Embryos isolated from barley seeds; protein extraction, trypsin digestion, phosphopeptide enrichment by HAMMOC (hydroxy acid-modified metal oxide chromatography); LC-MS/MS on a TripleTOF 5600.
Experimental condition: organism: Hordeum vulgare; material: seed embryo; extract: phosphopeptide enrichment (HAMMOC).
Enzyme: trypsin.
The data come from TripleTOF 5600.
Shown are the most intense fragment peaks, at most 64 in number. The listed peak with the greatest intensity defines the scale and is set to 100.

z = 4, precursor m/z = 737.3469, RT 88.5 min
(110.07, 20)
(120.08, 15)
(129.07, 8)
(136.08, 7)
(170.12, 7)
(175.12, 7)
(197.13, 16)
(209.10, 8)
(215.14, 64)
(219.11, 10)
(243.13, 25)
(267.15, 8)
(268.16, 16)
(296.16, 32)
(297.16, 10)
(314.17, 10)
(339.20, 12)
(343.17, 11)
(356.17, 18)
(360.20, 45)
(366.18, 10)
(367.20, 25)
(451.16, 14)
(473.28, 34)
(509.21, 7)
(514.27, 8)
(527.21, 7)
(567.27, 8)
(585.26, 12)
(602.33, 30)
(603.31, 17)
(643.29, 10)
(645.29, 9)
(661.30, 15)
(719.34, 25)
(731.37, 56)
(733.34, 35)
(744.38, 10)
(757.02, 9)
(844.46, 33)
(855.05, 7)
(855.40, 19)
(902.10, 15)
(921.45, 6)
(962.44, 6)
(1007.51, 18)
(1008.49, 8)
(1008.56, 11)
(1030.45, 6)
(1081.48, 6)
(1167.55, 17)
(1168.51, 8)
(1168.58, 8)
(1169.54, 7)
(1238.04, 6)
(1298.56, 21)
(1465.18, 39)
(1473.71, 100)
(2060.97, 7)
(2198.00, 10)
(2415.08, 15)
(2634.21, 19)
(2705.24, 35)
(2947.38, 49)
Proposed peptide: EIAAFFAHVTHETGHMC[+57.0215]YIEEIGGAR (prob. 90%)
Formula: C130H192N36O39S2 | Theoretical neutral mass: 2945.3589 Da | Bonds covered: 12 of 25
Peak assignments:
  175.12 y1
  360.20 y4
  473.28 y5
  602.33 y6
  731.37 y7
  366.18 y7^2
  844.46 y8
  1007.51 y9
  1167.55 y10
  1030.45 y18^2
  2415.08 y21
  902.10 y24^3
  243.13 b2
  314.17 b3
  343.17 y4-NH3
  296.16 b3-H2O
  367.20 b4-H2O
  514.27 b5-H2O
  2198.00 b19-H2O
  215.14 a2
  209.10 int AH
  219.11 int AF
  356.17 int FAH
  110.07 H immonium
  120.08 F immonium
  136.08 Y immonium